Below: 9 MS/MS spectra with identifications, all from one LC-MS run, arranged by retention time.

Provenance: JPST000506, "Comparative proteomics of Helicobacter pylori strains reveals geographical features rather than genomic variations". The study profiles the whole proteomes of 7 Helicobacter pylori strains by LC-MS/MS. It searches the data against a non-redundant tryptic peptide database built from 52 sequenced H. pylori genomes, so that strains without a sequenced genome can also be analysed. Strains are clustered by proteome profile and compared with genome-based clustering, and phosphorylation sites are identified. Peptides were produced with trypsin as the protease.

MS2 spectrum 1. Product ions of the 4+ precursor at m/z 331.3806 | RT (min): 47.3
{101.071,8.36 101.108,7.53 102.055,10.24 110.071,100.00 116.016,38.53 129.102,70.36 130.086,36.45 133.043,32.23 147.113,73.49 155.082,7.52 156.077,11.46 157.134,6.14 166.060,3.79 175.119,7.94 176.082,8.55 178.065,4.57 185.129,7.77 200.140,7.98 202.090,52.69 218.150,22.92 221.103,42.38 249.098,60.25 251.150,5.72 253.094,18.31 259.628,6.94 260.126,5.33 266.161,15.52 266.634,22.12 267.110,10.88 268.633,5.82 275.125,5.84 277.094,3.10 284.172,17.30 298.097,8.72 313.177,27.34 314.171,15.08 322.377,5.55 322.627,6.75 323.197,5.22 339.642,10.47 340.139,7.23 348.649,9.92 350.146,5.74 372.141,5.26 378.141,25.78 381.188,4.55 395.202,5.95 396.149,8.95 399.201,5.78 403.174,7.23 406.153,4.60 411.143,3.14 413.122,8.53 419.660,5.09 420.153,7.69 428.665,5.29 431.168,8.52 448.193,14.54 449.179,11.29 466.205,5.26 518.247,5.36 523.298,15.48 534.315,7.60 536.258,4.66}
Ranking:
* EHEAC[Carbamidomethyl]C[Carbamidomethyl]HDHK [0.99]
Modified residues: carbamidomethylation on C5 and carbamidomethylation on C6
Chemical formula: C51H75N19O19S2
Source protein: Co-chaperonin GroES (groES, P0A0R3)
Neutral mass: 1321.493 Da
Peak identities: 147.113 [y1] | 284.172 [y2] | 399.201 [y3] | 536.258 [y4] | 268.633 [y4^2] | 348.649 [y5^2] | 428.665 [y6^2] | 267.110 [b2] | 396.149 [b3] | 129.102 [y1-H2O] | 130.086 [y1-NH3] | 266.161 [y2-H2O] | 381.188 [y3-H2O] | 518.247 [y4-H2O] | 259.628 [y4-H2O^2] | 339.642 [y5-H2O^2] | 340.139 [y5-NH3^2] | 419.660 [y6-H2O^2] | 420.153 [y6-NH3^2] | 249.098 [b2-H2O] | 378.141 [b3-H2O] | 449.179 [b4-H2O] | 102.055 [a1] | 253.094 [int HD] | 298.097 [int C[Carbamidomethyl]H] | 413.122 [int C[Carbamidomethyl]HD] | 101.108 [imm K] | 110.071 [imm H] | 133.043 [imm C(cam)]

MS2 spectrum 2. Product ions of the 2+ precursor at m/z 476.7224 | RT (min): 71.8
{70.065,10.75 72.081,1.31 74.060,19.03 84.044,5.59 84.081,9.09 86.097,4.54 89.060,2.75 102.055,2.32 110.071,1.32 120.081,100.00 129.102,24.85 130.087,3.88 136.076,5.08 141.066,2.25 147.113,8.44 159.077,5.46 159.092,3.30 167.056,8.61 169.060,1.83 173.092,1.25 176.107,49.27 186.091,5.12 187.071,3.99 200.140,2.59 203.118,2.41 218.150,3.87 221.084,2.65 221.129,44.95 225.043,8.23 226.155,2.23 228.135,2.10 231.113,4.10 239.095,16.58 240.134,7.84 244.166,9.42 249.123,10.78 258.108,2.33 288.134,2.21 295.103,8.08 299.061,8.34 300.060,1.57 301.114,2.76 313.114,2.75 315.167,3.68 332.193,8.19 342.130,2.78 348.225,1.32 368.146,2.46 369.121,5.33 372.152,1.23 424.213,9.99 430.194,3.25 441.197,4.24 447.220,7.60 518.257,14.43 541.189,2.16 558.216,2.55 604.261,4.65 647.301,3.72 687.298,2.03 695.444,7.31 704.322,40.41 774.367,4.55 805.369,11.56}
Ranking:
* FTGEADNAK [0.99]
Modified residues: none
Chemical formula: C40H61N11O16
Neutral mass: 951.430 Da
Peak identities: 147.113 [y1] | 218.150 [y2] | 332.193 [y3] | 447.220 [y4] | 518.257 [y5] | 647.301 [y6] | 704.322 [y7] | 805.369 [y8] | 249.123 [b2] | 129.102 [y1-H2O] | 130.087 [y1-NH3] | 200.140 [y2-H2O] | 315.167 [y3-NH3] | 430.194 [y4-NH3] | 687.298 [y7-NH3] | 231.113 [b2-H2O] | 288.134 [b3-H2O] | 221.129 [a2] | 141.066 [int TG-H2O] | 159.077 [int TG] | 169.060 [int GE-H2O] | 187.071 [int GE] | 258.108 [int GEA] | 301.114 [int ADN] | 372.152 [int ADNA] | 74.060 [imm T] | 84.044 [imm E-H2O] | 84.081 [imm K-NH3] | 102.055 [imm E] | 120.081 [imm F]

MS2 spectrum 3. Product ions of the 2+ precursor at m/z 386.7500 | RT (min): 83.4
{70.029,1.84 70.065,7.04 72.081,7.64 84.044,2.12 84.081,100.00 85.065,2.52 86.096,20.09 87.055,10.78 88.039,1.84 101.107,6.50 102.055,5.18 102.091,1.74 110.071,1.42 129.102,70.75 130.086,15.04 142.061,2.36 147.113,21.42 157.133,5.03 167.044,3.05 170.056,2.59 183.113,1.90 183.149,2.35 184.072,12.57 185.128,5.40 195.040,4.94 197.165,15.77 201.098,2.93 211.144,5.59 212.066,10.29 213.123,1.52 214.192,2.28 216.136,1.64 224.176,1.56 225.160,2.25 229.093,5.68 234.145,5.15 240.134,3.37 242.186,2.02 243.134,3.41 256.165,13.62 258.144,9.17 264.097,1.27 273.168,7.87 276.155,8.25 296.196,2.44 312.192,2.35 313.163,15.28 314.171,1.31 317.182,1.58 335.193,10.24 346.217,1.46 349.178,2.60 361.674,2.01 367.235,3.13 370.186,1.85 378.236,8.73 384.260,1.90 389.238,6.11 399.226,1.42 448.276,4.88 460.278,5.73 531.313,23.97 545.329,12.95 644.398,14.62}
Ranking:
* KIAALEK [0.99]
Modified residues: none
Chemical formula: C35H65N9O10
Source protein: GTP cyclohydrolase-2 (ribA, O08315)
Neutral mass: 771.485 Da
Peak identities: 147.113 [y1] | 276.155 [y2] | 389.238 [y3] | 460.278 [y4] | 531.313 [y5] | 644.398 [y6] | 242.186 [b2] | 384.260 [b4] | 129.102 [y1-H2O] | 130.086 [y1-NH3] | 258.144 [y2-H2O] | 224.176 [b2-H2O] | 225.160 [b2-NH3] | 296.196 [b3-NH3] | 367.235 [b4-NH3] | 101.107 [a1] | 214.192 [a2] | 378.236 [precursor-NH3^2] | 256.165 [int IAA] | 314.171 [int ALE] | 84.044 [imm E-H2O] | 84.081 [imm K-NH3] | 86.096 [imm L/I] | 102.055 [imm E]

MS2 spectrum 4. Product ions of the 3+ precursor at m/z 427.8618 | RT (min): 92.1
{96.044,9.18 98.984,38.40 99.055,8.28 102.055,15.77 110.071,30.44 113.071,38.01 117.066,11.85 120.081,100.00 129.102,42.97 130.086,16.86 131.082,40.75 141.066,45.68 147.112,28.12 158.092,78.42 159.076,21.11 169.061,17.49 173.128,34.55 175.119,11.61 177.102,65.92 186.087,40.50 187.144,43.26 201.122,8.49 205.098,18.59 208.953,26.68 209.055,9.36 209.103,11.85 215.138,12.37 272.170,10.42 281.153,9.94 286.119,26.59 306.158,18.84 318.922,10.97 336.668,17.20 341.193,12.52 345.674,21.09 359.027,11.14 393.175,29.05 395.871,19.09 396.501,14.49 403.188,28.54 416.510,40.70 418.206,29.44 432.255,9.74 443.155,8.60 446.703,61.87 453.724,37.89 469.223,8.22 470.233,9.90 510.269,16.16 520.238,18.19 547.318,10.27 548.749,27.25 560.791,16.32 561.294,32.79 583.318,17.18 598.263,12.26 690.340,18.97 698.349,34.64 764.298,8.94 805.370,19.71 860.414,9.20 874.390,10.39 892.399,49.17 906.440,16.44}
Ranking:
* NAGFSDEEREK [0.99]
Modified residues: none
Chemical formula: C52H80N16O22
Neutral mass: 1280.564 Da
Peak identities: 147.112 [y1] | 432.255 [y3] | 561.294 [y4] | 281.153 [y4^2] | 690.340 [y5] | 345.674 [y5^2] | 805.370 [y6] | 403.188 [y6^2] | 892.399 [y7] | 446.703 [y7^2] | 520.238 [y8^2] | 548.749 [y9^2] | 186.087 [b2] | 129.102 [y1-H2O] | 130.086 [y1-NH3] | 336.668 [y5-H2O^2] | 874.390 [y7-H2O] | 169.061 [b2-NH3] | 158.092 [a2] | 102.055 [imm E] | 120.081 [imm F]

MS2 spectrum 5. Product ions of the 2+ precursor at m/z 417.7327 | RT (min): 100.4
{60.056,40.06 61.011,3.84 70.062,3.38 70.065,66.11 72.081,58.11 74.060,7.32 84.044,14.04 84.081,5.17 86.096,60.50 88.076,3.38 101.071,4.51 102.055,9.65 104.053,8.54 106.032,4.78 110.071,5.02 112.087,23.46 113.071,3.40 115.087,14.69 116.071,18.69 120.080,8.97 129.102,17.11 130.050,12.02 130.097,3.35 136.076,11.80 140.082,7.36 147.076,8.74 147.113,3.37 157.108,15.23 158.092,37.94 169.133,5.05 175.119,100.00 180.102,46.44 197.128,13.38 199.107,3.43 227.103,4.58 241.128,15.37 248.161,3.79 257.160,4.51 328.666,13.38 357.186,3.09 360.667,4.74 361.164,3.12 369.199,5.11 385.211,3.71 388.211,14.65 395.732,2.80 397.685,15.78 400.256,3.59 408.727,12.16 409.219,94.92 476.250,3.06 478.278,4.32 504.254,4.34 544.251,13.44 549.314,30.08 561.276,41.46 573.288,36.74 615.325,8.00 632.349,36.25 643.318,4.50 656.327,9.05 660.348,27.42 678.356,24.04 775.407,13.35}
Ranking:
* REAFGVR [0.99]
Modified residues: none
Chemical formula: C36H59N13O10
Neutral mass: 833.451 Da
Peak identities: 175.119 [y1] | 478.278 [y4] | 549.314 [y5] | 678.356 [y6] | 357.186 [b3] | 504.254 [b4] | 561.276 [b5] | 660.348 [b6] | 157.108 [y1-H2O] | 158.092 [y1-NH3] | 257.160 [y2-NH3] | 544.251 [b5-NH3] | 643.318 [b6-NH3] | 632.349 [a6] | 408.727 [precursor-H2O^2] | 409.219 [precursor-NH3^2] | 72.081 [imm V] | 84.044 [imm E-H2O] | 102.055 [imm E] | 112.087 [imm R-NH3] | 120.080 [imm F]

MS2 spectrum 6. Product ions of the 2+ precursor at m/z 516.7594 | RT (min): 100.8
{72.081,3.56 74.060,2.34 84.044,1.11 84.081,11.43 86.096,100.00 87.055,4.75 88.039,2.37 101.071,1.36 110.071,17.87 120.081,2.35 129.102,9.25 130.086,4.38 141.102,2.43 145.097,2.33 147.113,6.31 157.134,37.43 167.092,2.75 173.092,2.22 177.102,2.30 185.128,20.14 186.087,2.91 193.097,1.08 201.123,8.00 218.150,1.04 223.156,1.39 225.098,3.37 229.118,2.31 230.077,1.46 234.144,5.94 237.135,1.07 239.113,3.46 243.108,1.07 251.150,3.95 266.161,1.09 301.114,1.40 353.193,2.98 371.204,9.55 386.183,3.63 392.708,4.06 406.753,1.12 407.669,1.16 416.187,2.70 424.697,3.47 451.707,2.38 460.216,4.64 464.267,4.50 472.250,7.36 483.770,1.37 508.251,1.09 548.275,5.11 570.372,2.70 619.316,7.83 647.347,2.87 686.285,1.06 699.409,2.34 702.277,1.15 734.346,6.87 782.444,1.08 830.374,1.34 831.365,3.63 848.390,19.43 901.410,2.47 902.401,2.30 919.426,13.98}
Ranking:
* IANDFTHSK [0.99]
Modified residues: none
Chemical formula: C45H69N13O15
Source protein: Competence protein (AA977_05750, A0A1A9HD40)
Neutral mass: 1031.504 Da
Peak identities: 147.113 [y1] | 234.144 [y2] | 371.204 [y3] | 472.250 [y4] | 619.316 [y5] | 734.346 [y6] | 848.390 [y7] | 424.697 [y7^2] | 919.426 [y8] | 460.216 [y8^2] | 185.128 [b2] | 129.102 [y1-H2O] | 130.086 [y1-NH3] | 353.193 [y3-H2O] | 830.374 [y7-H2O] | 831.365 [y7-NH3] | 416.187 [y7-NH3^2] | 901.410 [y8-H2O] | 902.401 [y8-NH3] | 451.707 [y8-NH3^2] | 157.134 [a2] | 508.251 [precursor-NH3^2] | 186.087 [int AN] | 225.098 [int HS] | 230.077 [int ND] | 239.113 [int TH] | 301.114 [int AND] | 386.183 [int FTH] | 74.060 [imm T] | 84.081 [imm K-NH3] | 86.096 [imm L/I] | 87.055 [imm N] | 88.039 [imm D] | 110.071 [imm H] | 120.081 [imm F]

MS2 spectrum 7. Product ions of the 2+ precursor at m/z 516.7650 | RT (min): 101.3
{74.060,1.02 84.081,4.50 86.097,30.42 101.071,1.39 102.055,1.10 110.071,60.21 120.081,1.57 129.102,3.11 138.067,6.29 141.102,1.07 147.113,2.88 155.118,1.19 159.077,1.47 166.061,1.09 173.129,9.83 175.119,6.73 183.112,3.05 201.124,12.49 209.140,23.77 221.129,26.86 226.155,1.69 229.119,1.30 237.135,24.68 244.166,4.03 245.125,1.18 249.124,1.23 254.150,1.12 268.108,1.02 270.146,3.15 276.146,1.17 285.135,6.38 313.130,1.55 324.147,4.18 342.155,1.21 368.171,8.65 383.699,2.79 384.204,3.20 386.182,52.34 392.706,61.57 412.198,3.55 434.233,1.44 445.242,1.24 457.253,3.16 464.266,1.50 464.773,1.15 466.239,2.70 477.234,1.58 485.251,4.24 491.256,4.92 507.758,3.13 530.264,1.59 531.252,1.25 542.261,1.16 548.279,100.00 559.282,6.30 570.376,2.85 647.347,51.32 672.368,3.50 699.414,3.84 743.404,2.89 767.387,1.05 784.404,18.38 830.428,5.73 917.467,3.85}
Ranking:
* TFHVGGTASR [0.99]
Modified residues: none
Chemical formula: C44H69N15O14
Source protein: Bifunctional DNA-directed RNA polymerase subunit beta-beta' (rpoBC, O25806)
Neutral mass: 1031.515 Da
Peak identities: 175.119 [y1] | 434.233 [y4] | 491.256 [y5] | 548.279 [y6] | 647.347 [y7] | 784.404 [y8] | 392.706 [y8^2] | 466.239 [y9^2] | 249.124 [b2] | 386.182 [b3] | 485.251 [b4] | 245.125 [y2-NH3] | 530.264 [y6-H2O] | 531.252 [y6-NH3] | 767.387 [y8-NH3] | 383.699 [y8-H2O^2] | 368.171 [b3-H2O] | 74.060 [a1] | 221.129 [a2] | 457.253 [a4] | 507.758 [precursor-H2O^2] | 159.077 [int GT] | 209.140 [int HV-CO] | 237.135 [int HV] | 285.135 [int FH] | 384.204 [int FHV] | 110.071 [imm H] | 120.081 [imm F]
Another precursor seems to contribute: LSSALNSNPK/2 at m/z 515.78, with 147.113 [y1] | 201.124 [b2] | 244.166 [y2] | 445.242 [y4] | 559.282 [y5] | 672.368 [y6] | 743.404 [y7] | 917.467 [y9]

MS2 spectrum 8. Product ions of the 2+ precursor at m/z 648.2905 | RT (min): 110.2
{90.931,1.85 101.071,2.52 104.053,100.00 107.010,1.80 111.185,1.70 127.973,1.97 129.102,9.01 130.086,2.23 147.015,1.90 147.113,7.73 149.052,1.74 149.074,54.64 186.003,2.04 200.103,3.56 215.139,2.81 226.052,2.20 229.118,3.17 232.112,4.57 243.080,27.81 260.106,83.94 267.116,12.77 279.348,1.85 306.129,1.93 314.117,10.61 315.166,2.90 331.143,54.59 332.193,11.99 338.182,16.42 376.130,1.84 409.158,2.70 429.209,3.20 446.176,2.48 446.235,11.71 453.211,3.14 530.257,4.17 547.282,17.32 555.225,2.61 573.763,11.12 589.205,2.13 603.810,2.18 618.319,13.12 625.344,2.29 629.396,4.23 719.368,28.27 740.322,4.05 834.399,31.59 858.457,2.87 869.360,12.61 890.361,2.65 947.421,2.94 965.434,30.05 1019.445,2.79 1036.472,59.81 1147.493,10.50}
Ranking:
* MQAMDTATNNAK [0.99]
Modified residues: none
Chemical formula: C50H86N16O20S2
Source protein: ATP synthase gamma chain (atpG, P56082)
Neutral mass: 1294.566 Da
Peak identities: 147.113 [y1] | 332.193 [y3] | 446.235 [y4] | 547.282 [y5] | 618.319 [y6] | 719.368 [y7] | 834.399 [y8] | 965.434 [y9] | 1036.472 [y10] | 260.106 [b2] | 331.143 [b3] | 129.102 [y1-H2O] | 130.086 [y1-NH3] | 315.166 [y3-NH3] | 429.209 [y4-NH3] | 530.257 [y5-NH3] | 947.421 [y9-H2O] | 1019.445 [y10-NH3] | 573.763 [y11-H2O^2] | 243.080 [b2-NH3] | 314.117 [b3-NH3] | 232.112 [a2] | 200.103 [int QA] | 101.071 [imm Q] | 104.053 [imm M]

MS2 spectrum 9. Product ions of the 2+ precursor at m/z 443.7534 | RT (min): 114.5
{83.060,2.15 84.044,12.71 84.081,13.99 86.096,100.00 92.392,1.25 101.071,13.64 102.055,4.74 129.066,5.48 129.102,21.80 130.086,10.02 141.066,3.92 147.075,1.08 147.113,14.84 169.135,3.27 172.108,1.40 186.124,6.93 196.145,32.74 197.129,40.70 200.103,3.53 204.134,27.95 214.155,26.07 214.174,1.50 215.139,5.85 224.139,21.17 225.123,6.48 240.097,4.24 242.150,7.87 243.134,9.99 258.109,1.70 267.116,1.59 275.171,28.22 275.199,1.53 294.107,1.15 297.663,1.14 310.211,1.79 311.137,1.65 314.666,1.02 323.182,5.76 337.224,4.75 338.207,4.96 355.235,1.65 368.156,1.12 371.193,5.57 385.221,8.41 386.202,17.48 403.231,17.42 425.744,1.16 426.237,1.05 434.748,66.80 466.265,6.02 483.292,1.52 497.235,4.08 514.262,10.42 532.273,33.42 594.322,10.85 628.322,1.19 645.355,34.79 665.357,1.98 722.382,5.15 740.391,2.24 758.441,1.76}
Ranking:
* QLLEQAGK [0.99]
Modified residues: none
Chemical formula: C38H67N11O13
Neutral mass: 885.492 Da
Peak identities: 147.113 [y1] | 204.134 [y2] | 275.171 [y3] | 403.231 [y4] | 532.273 [y5] | 645.355 [y6] | 323.182 [y6^2] | 758.441 [y7] | 242.150 [b2] | 355.235 [b3] | 740.391 [b7] | 129.102 [y1-H2O] | 130.086 [y1-NH3] | 186.124 [y2-H2O] | 385.221 [y4-H2O] | 386.202 [y4-NH3] | 514.262 [y5-H2O] | 314.666 [y6-NH3^2] | 224.139 [b2-H2O] | 225.123 [b2-NH3] | 337.224 [b3-H2O] | 338.207 [b3-NH3] | 466.265 [b4-H2O] | 594.322 [b5-H2O] | 665.357 [b6-H2O] | 722.382 [b7-H2O] | 101.071 [a1] | 214.155 [a2] | 434.748 [precursor-H2O^2] | 129.066 [int AG] | 172.108 [int QA-CO] | 200.103 [int QA] | 215.139 [int LE-CO] | 240.097 [int EQ-H2O] | 243.134 [int LE] | 258.109 [int EQ] | 371.193 [int LEQ] | 84.044 [imm E-H2O] | 84.081 [imm K-NH3] | 86.096 [imm L/I] | 102.055 [imm E]